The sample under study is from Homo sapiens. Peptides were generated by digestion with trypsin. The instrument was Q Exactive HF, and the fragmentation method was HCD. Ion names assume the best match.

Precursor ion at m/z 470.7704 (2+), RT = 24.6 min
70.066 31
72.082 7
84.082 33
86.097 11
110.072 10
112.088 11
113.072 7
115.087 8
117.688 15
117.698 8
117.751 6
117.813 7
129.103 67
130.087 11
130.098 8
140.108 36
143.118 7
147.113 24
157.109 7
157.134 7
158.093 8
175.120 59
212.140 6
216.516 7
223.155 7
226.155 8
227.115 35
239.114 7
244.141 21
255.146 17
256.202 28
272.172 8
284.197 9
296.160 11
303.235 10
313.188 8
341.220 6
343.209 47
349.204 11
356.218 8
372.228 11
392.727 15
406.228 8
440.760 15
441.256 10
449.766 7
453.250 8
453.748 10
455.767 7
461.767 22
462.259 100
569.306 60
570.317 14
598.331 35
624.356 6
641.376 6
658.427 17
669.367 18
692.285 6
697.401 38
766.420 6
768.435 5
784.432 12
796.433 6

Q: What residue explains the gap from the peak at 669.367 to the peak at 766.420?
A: Gap of 97.053 observed, consistent with residue mass 97.053 for proline (P).

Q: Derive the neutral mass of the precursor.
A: First m/z − 1.00728, then × 2: 939.526 Da.

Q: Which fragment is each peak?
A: 175.120 y1 +R, 272.172 y2 +P, 343.209 y3 +A, 569.306 y5 +PE, 697.401 y6 +K, 349.204 y6++, 244.141 b2 +SR, 598.331 b5 +KPE, 669.367 b6 +A, 766.420 b7 +P, 157.109 y1-H2O, 158.093 y1-NH3, 255.146 y2-NH3, 227.115 b2-NH3, 641.376 a6, 461.767 precursor-H2O++, 462.259 precursor-NH3++, 226.155 internal KP, 70.066 imm P, 84.082 imm K-NH3, 112.088 imm R-NH3

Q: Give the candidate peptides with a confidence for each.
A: SRKPEAPR
Probability correct: 98%

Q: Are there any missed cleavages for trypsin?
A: 1 (after R2).

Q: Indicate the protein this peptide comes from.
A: Histone H3-like centromeric protein A (CENPA, P49450), residues 7 to 14.

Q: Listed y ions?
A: y1, y2, y3, y5 and y6.